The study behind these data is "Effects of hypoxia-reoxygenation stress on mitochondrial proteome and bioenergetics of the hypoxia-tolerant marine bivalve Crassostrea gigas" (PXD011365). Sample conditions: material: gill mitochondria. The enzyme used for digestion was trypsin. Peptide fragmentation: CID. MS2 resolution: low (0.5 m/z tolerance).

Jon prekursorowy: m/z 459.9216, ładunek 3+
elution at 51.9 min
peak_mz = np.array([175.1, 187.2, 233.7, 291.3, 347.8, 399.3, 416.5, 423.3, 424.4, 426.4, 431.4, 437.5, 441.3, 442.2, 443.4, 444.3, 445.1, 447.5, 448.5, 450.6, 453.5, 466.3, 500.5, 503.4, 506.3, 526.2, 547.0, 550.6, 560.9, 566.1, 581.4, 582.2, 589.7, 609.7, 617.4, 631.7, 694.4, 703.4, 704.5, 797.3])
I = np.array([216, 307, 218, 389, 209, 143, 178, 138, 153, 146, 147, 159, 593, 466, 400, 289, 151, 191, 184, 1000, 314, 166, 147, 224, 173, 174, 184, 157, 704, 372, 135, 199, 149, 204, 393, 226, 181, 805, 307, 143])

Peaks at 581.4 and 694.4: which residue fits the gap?
The match is leucine or isoleucine (L/I): gap 113.0, residue mass 113.1.

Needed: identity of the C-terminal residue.
Arginine, R.

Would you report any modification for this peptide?
No, nothing to report.

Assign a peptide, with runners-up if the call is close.
GSIDVVILDPHGR
Estimated confidence: high

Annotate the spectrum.
175.1: y1
466.3: y4
233.7: y4(2+)
581.4: y5
291.3: y5(2+)
694.4: y6
347.8: y6(2+)
503.4: y9(2+)
560.9: y10(2+)
617.4: y11(2+)
441.3: y12(3+)
797.3: b8
399.3: b8(2+)

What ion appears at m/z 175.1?
Peak at m/z 175.1, assigned y1: the last residue (R), charge 1+.